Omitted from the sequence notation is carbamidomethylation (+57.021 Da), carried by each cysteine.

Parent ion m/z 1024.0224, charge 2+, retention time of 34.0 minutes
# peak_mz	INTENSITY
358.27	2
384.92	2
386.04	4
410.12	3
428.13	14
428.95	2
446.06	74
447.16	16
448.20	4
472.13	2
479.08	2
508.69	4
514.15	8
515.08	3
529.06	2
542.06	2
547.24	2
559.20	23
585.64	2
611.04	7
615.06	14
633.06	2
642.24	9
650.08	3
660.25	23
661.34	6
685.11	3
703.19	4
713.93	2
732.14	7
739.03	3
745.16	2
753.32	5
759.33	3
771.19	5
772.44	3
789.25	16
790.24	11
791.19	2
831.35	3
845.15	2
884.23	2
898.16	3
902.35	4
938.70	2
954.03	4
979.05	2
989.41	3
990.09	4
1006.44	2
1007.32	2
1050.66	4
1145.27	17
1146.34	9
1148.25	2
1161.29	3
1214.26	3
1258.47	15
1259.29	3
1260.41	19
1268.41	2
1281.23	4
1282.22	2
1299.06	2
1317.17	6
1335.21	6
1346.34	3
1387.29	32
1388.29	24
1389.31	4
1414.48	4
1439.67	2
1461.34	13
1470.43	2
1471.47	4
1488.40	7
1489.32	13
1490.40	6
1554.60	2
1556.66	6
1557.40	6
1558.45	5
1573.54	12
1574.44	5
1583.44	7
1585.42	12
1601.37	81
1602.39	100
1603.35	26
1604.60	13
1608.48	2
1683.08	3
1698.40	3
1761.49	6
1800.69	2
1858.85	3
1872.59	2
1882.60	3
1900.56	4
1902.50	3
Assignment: (ac)-METQTVQRELETLPTTK (confidence 99%)
Mods: acetylation on the N-terminus; Elemental formula: C86H147N23O32S; Calculated monoisotopic mass: 2046.0303 Da; Share of listed intensity explained: 42%; Bond coverage: 7 of 16; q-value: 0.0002; Order not shown by the fragments: M1-T5, Q7-E9, P14-K17
Matched peaks: b3-H2O+ (386.04), y4-H2O+ (428.13), y4-H2O+ M+1 (428.95), y4+ (446.06), y4+ M+1 (447.16), b4-H2O+ (514.15), y5-NH3+ (542.06), y5+ (559.20), b5-H2O+ (615.06), b5+ (633.06), y6-H2O+ (642.24), y6+ (660.25), y6+ M+1 (661.34), b6+ (732.14), y7-H2O+ (771.19), y7+ (789.25), y8-H2O+ (884.23), y8+ (902.35), b9+ (1145.27), b9+ M+1 (1146.34), b10+ (1258.47), b10+ M+1 (1259.29), b11+ (1387.29), b11+ M+1 (1388.29), b12-H2O+ (1470.43), b12-NH3+ (1471.47), b12+ (1488.40), a13+ (1573.54)

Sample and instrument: Organism: Mus musculus. Digestion: trypsin. The experiment used LTQ Orbitrap Velos as its mass spectrometer. Fragment masses are of low resolution, good to about 0.5 m/z.